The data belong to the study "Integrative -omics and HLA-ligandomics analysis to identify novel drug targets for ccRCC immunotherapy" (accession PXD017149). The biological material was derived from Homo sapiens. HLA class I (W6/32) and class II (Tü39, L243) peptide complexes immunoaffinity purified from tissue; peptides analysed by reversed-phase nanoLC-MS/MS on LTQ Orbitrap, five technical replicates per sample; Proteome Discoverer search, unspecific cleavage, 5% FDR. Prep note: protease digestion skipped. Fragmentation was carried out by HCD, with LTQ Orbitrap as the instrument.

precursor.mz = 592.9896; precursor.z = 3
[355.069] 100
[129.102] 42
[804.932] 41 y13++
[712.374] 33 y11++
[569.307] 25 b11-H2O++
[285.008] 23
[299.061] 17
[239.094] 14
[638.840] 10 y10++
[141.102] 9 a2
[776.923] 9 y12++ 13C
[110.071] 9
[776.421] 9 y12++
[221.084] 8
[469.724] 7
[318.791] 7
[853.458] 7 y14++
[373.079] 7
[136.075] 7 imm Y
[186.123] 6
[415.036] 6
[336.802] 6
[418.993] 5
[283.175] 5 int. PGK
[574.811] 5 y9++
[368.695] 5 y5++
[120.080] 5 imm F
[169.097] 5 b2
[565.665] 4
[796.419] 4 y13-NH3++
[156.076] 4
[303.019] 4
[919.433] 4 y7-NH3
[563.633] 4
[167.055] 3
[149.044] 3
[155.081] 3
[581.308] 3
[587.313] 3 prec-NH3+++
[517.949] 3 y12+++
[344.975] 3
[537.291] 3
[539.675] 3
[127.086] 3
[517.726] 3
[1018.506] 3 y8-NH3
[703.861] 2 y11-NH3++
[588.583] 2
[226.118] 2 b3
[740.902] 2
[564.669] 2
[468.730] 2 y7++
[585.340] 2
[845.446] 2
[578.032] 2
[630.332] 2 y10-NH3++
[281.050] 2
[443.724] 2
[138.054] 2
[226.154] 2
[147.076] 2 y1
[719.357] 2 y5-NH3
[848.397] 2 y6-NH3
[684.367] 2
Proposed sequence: APGKFQLVAENRRYQ [near certain, 99%]
Mods: none
Elemental formula: C79H125N25O22
Monoisotopic mass: 1775.9431 Da
Mass error: +2.2 ppm
Explained intensity: 39%
Cleavages seen: 9 of 14
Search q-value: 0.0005
Protein: Inter-alpha-trypsin inhibitor heavy chain H2 (ITIH2, P19823)
Location: 39-53
Neutral mass: 1775.947 Da
Residues the ladder does not order: L7-V8, A9-E10, N11-Y14